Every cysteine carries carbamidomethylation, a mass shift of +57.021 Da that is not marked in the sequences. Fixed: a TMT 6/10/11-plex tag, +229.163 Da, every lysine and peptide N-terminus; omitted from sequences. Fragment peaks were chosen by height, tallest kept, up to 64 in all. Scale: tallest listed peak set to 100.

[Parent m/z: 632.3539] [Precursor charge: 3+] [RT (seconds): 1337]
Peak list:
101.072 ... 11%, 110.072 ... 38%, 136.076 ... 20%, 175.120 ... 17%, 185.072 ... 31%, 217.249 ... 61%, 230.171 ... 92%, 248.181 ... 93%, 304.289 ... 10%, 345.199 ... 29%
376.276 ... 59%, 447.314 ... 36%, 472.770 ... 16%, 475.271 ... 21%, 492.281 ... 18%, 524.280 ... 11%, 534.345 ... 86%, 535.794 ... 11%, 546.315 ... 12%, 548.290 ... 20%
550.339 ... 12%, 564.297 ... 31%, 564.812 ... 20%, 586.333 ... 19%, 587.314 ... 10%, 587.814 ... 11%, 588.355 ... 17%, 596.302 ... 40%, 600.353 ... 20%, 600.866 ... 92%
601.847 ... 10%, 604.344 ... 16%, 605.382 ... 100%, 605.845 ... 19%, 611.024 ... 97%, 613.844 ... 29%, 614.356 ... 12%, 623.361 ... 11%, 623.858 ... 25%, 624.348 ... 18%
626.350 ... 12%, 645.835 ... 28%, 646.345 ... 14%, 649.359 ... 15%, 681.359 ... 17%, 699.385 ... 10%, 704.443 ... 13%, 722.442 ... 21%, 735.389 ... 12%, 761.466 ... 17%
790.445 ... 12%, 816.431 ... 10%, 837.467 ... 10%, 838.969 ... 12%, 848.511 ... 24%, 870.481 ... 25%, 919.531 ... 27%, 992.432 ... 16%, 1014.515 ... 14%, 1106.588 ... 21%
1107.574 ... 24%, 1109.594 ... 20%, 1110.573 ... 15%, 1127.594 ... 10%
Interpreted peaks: 376.276 (y1); 447.314 (y2); 534.345 (y3); 605.382 (y4); 704.443 (y5); 761.466 (y6); 848.511 (y7); 919.531 (y8); 524.280 (b7^2); 596.302 (b9^2); 645.835 (b10^2); 681.359 (b11^2); 588.355 (y4-NH3); 1127.594 (b9-CH4SO); 611.024 (parent-CH4SO^3); 626.350 (parent-H2O^3); 230.171 (intact tag)
ID: RM[+15.9949]ENSLASGVASAK (prob. 0.99)
PTMs: oxidation on M2; Elemental formula: C73[13C]8H141N21[15N]2O26S; Calculated mass: 1894.0348 Da; Precursor mass error: +2.7 ppm; Explained intensity: 40%; Bonds covered: 8 of 13; Taxon: Rattus norvegicus; Residues the ladder does not order: R1-L6

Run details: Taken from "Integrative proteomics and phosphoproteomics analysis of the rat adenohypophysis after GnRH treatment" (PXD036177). Derived from Rattus norvegicus. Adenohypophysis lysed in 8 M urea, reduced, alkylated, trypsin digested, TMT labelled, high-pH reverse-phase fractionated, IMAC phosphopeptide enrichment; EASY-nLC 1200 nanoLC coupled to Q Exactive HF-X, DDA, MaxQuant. Recorded for this sample: material: adenohypophysis; multiplexed conditions: negative control and GnRH (gonadorelin) treated. Cleavage enzyme: trypsin. Fragmentation | HCD.